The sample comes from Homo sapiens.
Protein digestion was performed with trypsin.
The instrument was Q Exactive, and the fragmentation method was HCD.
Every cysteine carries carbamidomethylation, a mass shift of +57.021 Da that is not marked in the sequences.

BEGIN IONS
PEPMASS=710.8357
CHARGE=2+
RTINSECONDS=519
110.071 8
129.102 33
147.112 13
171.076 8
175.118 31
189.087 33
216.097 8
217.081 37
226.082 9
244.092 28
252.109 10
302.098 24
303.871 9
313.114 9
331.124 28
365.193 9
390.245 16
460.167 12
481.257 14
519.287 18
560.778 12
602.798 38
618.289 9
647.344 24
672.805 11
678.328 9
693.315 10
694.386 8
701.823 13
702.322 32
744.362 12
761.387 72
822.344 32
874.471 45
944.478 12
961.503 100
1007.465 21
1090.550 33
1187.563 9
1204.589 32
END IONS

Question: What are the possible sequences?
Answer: SENESLNQESKR (confidence 99%)

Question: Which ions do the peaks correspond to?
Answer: y1 = 175.12; a2 = 189.09; internal EN-CO = 216.10; b2 = 217.08; internal EN-H2O = 226.08; internal EN = 244.09; b3-H2O = 313.11; b3 = 331.12; y3 = 390.25; b4 = 460.17; y8^2+ = 481.26; y4 = 519.29; y10^2+ = 602.80; y5 = 647.34; parent-H2O^2+ = 701.82; parent-NH3^2+ = 702.32; y6-NH3 = 744.36; y6 = 761.39; y7 = 874.47; y8-NH3 = 944.48; y8 = 961.50; y9 = 1090.55; y10-NH3 = 1187.56; y10 = 1204.59

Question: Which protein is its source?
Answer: Actin-histidine N-methyltransferase (SETD3, Q86TU7), residues 565 to 576.